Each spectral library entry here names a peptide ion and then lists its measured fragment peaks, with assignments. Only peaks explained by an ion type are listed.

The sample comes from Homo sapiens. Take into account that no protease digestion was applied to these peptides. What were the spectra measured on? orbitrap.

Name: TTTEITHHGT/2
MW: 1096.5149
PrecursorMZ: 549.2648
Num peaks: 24
159.077 22 y2-H2O
175.108 100 a2
185.092 67 b2-H2O
195.088 20 internal-HG
203.103 69 b2
213.087 11 internal-TE-H2O
231.098 29 internal-TE
239.115 12 internal-TH
275.126 22 internal-HH
286.140 22 b3-H2O
296.138 21 y3-H2O
314.147 97 y3
376.174 22 internal-THH
433.194 16 b4
451.206 33 y4
489.257 13 internal-ITHH
534.241 11 y5-H2O
552.254 49 y5
647.327 19 b6
665.338 50 y6
776.370 45 y7-H2O
794.381 45 y7
877.418 26 y8-H2O
895.428 77 y8
Conf.: near certain, 99%

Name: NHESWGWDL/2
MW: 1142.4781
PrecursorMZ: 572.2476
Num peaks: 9
84.045 9 immonium E-H2O
86.097 100 immonium L/I
102.055 7 immonium E
132.102 28 y1
159.092 50 immonium W
247.129 17 y2
252.110 10 b2
381.152 7 b3
711.282 7 b6
Conf.: near certain, 99%

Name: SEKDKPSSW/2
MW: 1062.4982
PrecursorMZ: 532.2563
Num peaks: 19
84.045 3 immonium E-H2O
84.081 14 immonium K-NH3
102.055 4 immonium E
159.092 6 immonium W
189.087 15 a2
205.097 11 y1
217.082 9 b2
292.129 7 y2
460.203 5 b4
476.214 12 y4
604.307 5 y5
719.336 17 y6
772.382 5 b7
830.404 8 y7-NH3
847.432 45 y7
859.421 8 b8
958.463 7 y8-H2O
976.474 4 y8
1063.503 100 precursor
Conf.: near certain, 99%

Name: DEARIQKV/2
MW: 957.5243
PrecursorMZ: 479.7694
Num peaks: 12
217.082 91 a2
245.078 41 b2
246.182 24 y2
469.289 18 internal-ARIQ
472.216 66 b4
557.305 35 a5
585.300 33 b5
685.364 57 a6
697.435 21 y6-NH3
713.359 100 b6
714.465 45 y6
841.456 29 b7
Conf.: near certain, 99%

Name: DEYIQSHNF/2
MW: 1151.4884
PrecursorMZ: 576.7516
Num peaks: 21
120.081 11 immonium F
136.076 100 immonium Y
197.104 5 internal-SH-CO
217.083 66 a2
225.099 24 internal-SH
245.078 65 b2
252.110 12 internal-HN
280.130 6 y2
335.147 6 internal-QSH-H2O
339.142 8 internal-SHN
353.158 7 internal-QSH
400.163 4 y3-NH3
408.141 11 b3
417.189 26 y3
466.242 5 internal-IQSH
467.201 4 internal-QSHN
504.221 18 y4
614.270 13 y5-H2O
615.254 18 y5-NH3
632.280 13 y5
745.365 14 y6
Conf.: near certain, 99%